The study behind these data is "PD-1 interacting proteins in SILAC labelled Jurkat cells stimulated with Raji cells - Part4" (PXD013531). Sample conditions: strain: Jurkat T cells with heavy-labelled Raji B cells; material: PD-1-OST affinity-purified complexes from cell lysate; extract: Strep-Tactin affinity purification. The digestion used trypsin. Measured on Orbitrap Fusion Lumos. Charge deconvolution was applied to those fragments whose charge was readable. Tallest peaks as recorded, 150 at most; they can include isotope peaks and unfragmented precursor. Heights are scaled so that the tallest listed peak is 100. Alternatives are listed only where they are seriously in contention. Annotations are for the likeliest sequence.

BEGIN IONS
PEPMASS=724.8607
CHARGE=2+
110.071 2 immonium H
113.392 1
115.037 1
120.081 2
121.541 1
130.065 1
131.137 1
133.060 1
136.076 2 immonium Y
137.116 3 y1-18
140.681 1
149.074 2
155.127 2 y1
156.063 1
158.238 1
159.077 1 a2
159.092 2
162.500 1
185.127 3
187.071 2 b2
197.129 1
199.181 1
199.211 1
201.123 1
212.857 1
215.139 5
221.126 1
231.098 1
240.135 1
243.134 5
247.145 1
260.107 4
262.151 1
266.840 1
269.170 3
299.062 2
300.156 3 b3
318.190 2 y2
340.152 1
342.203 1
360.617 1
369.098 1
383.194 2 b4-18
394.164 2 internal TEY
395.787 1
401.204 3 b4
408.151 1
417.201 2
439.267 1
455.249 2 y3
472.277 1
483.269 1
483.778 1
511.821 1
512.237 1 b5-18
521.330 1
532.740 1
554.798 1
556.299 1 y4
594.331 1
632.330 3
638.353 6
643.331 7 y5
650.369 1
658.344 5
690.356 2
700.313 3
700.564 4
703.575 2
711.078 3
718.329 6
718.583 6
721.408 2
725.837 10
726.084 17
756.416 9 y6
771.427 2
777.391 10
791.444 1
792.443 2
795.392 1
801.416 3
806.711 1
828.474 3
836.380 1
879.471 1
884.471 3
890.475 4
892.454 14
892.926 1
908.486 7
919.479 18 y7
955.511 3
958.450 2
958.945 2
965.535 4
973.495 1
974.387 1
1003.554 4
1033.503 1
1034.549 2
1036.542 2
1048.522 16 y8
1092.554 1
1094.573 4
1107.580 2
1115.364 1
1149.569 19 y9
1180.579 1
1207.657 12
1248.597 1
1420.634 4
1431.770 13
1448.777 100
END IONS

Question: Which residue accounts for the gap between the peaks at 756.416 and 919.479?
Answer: Gap of 163.063 observed, consistent with residue mass 163.063 for tyrosine (Y).

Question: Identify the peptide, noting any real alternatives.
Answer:
1. ADLTEYLSTHYK(+8), confident

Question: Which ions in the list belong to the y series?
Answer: y1, y2, y3, y4, y5, y6, y7, y8 and y9.